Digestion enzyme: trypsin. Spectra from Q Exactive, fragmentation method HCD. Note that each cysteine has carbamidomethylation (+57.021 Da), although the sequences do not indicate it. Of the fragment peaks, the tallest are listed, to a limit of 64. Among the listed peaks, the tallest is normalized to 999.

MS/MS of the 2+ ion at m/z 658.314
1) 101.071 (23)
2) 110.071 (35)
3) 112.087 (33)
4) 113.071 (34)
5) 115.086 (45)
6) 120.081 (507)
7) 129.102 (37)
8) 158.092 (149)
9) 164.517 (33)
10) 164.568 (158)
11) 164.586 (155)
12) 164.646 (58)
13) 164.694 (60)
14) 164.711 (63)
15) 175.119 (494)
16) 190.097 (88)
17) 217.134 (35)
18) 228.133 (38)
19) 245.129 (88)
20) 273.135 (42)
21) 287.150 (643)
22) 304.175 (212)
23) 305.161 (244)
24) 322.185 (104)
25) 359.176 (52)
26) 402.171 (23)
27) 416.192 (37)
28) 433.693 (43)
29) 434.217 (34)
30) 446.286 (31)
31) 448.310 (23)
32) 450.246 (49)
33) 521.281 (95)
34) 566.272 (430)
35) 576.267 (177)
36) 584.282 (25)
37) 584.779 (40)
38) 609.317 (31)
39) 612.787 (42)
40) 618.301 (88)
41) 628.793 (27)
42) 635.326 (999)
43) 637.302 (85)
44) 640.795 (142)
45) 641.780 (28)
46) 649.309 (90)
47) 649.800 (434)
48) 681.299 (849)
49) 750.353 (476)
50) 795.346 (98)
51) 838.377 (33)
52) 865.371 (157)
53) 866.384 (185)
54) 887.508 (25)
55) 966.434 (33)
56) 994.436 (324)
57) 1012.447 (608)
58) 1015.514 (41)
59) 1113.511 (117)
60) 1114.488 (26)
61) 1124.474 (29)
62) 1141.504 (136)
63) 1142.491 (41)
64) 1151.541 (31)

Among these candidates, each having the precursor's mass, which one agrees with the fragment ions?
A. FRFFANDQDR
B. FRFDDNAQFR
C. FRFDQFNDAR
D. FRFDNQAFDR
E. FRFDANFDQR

B, sequence FRFDDNAQFR.

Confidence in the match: near certain
Assigned peaks: y1 (175.119), y2 (322.185), y3 (450.246), y4 (521.281), y5 (635.326), y6 (750.353), y8 (1012.447), y9++ (584.779), b2 (304.175), b4 (566.272), b5 (681.299), b6 (795.346), b7 (866.384), b7++ (433.693), b8 (994.436), b9 (1141.504), y1-NH3 (158.092), y2-NH3 (305.161), y5-NH3 (618.301), y9-NH3++ (576.267), b2-NH3 (287.150), b3-NH3 (434.217), b9-NH3 (1124.474), a9 (1113.511), precursor-H2O++ (649.309), precursor-NH3++ (649.800), immonium Q (101.071), immonium R-NH3 (112.087), immonium F (120.081)